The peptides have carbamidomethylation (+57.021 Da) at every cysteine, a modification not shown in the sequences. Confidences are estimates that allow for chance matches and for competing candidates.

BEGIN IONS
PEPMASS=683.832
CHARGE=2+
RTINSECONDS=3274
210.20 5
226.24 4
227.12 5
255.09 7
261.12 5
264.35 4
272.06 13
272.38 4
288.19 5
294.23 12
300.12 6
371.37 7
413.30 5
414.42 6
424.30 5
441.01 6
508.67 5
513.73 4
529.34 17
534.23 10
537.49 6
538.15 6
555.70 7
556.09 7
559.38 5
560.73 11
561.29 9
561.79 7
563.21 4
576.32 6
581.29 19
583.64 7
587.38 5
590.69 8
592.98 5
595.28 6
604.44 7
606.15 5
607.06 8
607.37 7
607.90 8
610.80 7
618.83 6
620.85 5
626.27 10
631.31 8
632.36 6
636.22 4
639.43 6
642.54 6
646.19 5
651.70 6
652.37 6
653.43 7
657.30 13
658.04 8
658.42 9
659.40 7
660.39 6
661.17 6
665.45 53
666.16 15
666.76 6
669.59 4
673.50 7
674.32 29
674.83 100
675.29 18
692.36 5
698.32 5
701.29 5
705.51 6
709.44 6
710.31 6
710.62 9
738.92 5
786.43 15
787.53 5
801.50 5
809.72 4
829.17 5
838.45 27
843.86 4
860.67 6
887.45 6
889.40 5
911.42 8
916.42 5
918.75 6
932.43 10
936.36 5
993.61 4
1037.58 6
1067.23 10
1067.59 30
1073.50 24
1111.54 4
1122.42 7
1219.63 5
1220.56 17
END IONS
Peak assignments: y2 = 294.23, y5 = 581.29, y6 = 710.31, y7 = 838.45, y9 = 1067.59, y9++ = 534.23, y10++ = 590.69, b2 = 300.12, b4 = 529.34, b5 = 657.30, b6 = 786.43, b7 = 887.45, b9 = 1073.50, b10 = 1220.56, y6-H2O = 692.36, b5-H2O = 639.43, a2 = 272.06, parent-H2O++ = 674.83, b6 isotope = 787.53
Proposed sequence: WLNDKETGEFK
Estimated confidence: 99%
Other contenders: n/a
Monoisotopic mass: 1365.6565 Da
Matched intensity: 37%
Backbone bonds with an ion: 8 of 10
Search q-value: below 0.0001
Protein: RRM domain-containing protein (AB1Y20_020853, A0AB34JYM3)
Location: 376-386
Observed mass: 1365.649 Da
Order not shown by the fragments: N3-D4, G8-E9

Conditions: Origin (species): Prymnesium parvum. Proteins were subjected to digestion with trypsin. Fragment spectra were generated by CID and measured on Orbitrap Fusion. Fragment m/z values are accurate only to about 0.5.